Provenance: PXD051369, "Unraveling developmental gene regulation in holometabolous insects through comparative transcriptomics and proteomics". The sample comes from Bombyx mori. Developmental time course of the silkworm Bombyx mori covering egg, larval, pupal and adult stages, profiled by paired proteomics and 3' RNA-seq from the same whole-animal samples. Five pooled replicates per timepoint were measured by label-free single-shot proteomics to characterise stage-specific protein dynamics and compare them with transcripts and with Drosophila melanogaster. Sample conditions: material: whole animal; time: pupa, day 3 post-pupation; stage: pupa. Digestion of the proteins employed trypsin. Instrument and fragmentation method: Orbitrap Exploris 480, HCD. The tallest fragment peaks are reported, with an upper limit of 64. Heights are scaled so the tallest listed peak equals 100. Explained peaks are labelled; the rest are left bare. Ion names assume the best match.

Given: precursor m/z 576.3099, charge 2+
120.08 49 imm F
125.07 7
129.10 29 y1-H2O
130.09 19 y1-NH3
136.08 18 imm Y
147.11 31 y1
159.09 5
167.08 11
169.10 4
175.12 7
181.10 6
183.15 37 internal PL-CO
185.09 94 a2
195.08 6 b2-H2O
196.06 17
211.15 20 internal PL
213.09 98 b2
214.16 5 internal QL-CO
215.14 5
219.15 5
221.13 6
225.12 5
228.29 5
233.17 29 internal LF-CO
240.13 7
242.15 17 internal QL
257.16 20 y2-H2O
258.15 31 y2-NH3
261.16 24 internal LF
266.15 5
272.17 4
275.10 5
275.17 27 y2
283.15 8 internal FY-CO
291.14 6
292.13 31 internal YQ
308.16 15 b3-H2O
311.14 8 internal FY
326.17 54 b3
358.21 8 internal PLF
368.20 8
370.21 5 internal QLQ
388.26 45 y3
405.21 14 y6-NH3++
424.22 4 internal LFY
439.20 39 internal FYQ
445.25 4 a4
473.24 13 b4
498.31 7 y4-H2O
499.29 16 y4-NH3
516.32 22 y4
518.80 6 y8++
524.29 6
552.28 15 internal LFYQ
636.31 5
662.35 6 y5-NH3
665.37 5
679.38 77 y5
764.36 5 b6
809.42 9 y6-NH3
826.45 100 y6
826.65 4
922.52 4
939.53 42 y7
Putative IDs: {"DPLFYQLQK": "99%"}
PTMs: none
Error: +2.6 ppm
Bond coverage: 8 of 8
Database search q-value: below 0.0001
Source protein: Uncharacterized protein (A0A8R2AQY1)
Position in protein: 420-428
Observed mass: 1150.605 Da